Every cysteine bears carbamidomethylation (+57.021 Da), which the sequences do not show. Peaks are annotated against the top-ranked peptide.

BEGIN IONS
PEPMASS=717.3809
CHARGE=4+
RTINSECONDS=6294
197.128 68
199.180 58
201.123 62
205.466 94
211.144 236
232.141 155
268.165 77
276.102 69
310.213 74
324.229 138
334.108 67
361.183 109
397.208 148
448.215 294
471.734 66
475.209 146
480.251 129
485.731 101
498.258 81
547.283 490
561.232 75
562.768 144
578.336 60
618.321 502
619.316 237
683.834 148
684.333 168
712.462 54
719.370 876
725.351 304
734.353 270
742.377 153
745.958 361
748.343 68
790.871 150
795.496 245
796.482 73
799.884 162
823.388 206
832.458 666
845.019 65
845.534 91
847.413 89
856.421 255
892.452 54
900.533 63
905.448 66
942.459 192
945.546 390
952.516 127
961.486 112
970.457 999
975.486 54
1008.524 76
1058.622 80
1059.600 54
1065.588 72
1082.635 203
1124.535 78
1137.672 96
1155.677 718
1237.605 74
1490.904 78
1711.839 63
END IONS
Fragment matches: int LP at 211.144; y2 at 232.141; int PGL at 268.165; int LPL at 324.229; y3 at 361.183; int PGLE at 397.208; y4 at 448.215; b4 at 475.209; b9++ at 485.731; int PGLET at 498.258; y5 at 547.283; b11++ at 562.768; y11++ at 578.336; y6 at 618.321; b12++ at 619.316; b13++ at 683.834; b13++ 13C at 684.333; y7 at 719.370; b14-H2O++ at 725.351; b14++ at 734.353; b15-H2O++ at 790.871; b15++ at 799.884; b8 at 823.388; y8 at 832.458; b16-H2O++ at 847.413; b16++ at 856.421; a9 at 942.459; y9 at 945.546; b18++ at 961.486; b9 at 970.457; y10 at 1058.622; b11 at 1124.535; y11-H2O at 1137.672; y11 at 1155.677; b12 at 1237.605; b16 at 1711.839
Top hit: CGSR[Methyl]PPPGFPGLETMLPLLLTAVSEGR (probable)
Modified residues: methylation on R4
Intensity explained: 77%
Cleavages seen: 18 of 26
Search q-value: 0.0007
Source protein: Multifunctional protein CAD (CAD, P27708)
Taxon: Homo sapiens
Neutral mass: 2865.494 Da
Order taken from the database: C1-R4, P5-G8, P10-G11, G26-R27

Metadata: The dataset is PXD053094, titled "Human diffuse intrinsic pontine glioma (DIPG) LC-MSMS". The sample is from Homo sapiens. Conditions of this sample: material: anti-Flag immunoprecipitate from whole-cell lysate; extract: Flag affinity pull-down, SDS-PAGE gel bands. The peptides result from digestion with trypsin. Recorded with HCD fragmentation (instrument: Q Exactive HF).